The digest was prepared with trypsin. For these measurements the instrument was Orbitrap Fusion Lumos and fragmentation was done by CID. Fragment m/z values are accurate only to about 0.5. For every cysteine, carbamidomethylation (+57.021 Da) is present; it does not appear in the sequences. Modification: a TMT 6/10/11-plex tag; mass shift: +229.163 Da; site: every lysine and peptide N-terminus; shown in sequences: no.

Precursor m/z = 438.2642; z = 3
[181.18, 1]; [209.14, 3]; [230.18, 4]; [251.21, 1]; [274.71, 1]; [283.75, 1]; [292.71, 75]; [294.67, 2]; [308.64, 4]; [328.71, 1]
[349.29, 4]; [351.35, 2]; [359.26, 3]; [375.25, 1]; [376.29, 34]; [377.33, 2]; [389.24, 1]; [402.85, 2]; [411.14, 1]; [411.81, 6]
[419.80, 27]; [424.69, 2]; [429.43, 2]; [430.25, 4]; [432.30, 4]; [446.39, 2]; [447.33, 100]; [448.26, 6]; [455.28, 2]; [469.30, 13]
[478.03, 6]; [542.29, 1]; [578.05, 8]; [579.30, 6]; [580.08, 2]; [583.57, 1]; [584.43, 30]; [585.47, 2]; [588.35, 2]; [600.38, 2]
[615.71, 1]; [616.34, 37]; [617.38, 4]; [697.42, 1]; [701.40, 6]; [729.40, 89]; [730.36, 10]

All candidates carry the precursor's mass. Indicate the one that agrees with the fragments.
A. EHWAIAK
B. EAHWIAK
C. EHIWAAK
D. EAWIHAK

D, which is EAWIHAK.

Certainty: 0.99
Peak annotations: y3^2 292.71; y4^2 349.29; y1 376.29; y1+i 377.33; y2 447.33; y2+i 448.26; b6^2 469.30; y6^2 478.03; y3 584.43; y3+i 585.47; b3 616.34; b3+i 617.38; y4 697.42; b4 729.40; b4+i 730.36